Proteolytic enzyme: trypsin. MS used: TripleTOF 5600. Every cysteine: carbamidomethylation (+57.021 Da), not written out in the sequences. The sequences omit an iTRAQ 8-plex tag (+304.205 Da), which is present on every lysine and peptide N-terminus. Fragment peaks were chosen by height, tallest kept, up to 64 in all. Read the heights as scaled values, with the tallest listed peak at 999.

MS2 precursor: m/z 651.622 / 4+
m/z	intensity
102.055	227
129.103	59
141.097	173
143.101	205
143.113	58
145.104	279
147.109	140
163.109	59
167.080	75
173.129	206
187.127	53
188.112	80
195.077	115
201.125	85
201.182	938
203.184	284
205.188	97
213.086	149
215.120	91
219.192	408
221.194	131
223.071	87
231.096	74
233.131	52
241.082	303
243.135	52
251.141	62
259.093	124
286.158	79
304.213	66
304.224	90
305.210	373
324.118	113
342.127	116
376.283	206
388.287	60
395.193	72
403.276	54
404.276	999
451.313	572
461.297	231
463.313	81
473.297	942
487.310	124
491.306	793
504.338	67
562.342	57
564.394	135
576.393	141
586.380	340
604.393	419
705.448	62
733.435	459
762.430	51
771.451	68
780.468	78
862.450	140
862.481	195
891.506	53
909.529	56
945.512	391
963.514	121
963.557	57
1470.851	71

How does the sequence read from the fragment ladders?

The precursor at m/z 651.622 with charge 4+ has a neutral mass of 2602.459 Da.

y series from the C-terminal end, starting value H2O + H+ (19.018):
y1 451.313: +432.295 = K(+304.21)
y2 564.394: +113.081 = L/I
y4 780.468: +216.074 = maybe D + T, or E + S; order not shown
y5 909.529: +129.061 = E
Intact peptide (MH+) less the final y ion: 1693.94 = unidentified residues

Take a proton (1.007) as the start and read the b series from the N-terminus:
b1 404.276: +403.269 = V with the terminal +304.21
b2 491.306: +87.030 = S
b3 604.393: +113.087 = L/I
b4 733.435: +129.042 = E
b5 862.481: +129.046 = E
b6 963.514: +101.033 = T

Joining the ladders at b 963.514 and y 909.529: 731.43 = unidentified residues

These singly charged ions give only part of the sequence: VSLEET<731.43>E<216.074>LK. Leu and Ile weigh the same, so both are written L.

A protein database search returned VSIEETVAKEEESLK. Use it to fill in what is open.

731.43: VAK[iTRAQ8plex]E, 731.448 by calculation
216.074: ES, 216.075 by calculation
The whole peptide comes to 2602.483 Da, against 2602.459 measured.

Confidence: 0.99
Peak identities: 404.276 = b1 | 473.297 = b2-H2O | 491.306 = b2 | 451.313 = y1 | 733.435 = b4 | 604.393 = b3 | 945.512 = b6-H2O | 305.210 = tag ion | 586.380 = b3-H2O | 102.055 = imm(E) | 376.283 = a1 | 862.481 = b5 | 213.086 = int(ET-H2O) | 576.393 = a3 | 564.394 = y2 | 963.514 = b6 | 463.313 = a2 | 780.468 = y4 | 231.096 = int(ET) | 1470.851 = y7 | 771.451 = y8(2+) | 504.338 = int(AK) | 562.342 = int(KE) | 909.529 = y5 | 891.506 = y5-H2O | 762.430 = y8-H2O(2+)